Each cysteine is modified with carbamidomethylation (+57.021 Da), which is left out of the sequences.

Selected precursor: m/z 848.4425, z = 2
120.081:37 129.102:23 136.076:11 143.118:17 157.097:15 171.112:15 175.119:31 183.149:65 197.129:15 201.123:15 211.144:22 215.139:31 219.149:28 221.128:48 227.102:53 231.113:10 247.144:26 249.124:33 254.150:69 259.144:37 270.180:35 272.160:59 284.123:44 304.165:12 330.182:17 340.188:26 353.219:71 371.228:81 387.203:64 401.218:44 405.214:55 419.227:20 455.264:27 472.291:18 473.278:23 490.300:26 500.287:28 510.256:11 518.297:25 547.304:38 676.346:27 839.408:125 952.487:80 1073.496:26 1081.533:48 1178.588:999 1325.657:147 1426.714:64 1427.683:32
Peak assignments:
175.119: y1 +R
547.304: y4 +MQI
676.346: y5 +E
839.408: y6 +Y
952.487: y7 +I
1081.533: y8 +E
1178.588: y9 +P
1325.657: y10 +F
1426.714: y11 +T
157.097: b2 +VG
270.180: b3 +I
371.228: b4 +T
518.297: b5 +F
353.219: b4-18
500.287: b5-18
129.102: a2
490.300: a5
143.118: int. GI-28
171.112: int. GI
197.129: int. IT-18
215.139: int. IT
221.128: int. TF-28
227.102: int. PE
231.113: int. TF-18
249.124: int. TF
254.150: int. GIT-18
272.160: int. GIT
340.188: int. PEI
419.227: int. GITF
120.081: immonium F
136.076: immonium Y
Proposed sequence: VGITFPEIYEMQIR (secure, 99%)
PTMs: none; Elemental formula: C78H122N18O22S; Calculated monoisotopic mass: 1694.8702 Da; Source protein: pyruvate, phosphate dikinase (ppdK, A0A060HQ59); Species: Nitrososphaera viennensis

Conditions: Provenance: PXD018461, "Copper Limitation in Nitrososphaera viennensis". The sample comes from Nitrososphaera viennensis EN76. Experimental condition: strain: EN76; material: cells; treatment: copper limitation (TETA chelator); time: 13 days; extract: TRIzol protein extract. Proteins were digested with trypsin. Mass spectrometer used: Q Exactive Plus. Note that fragments of known charge are reported as if singly charged.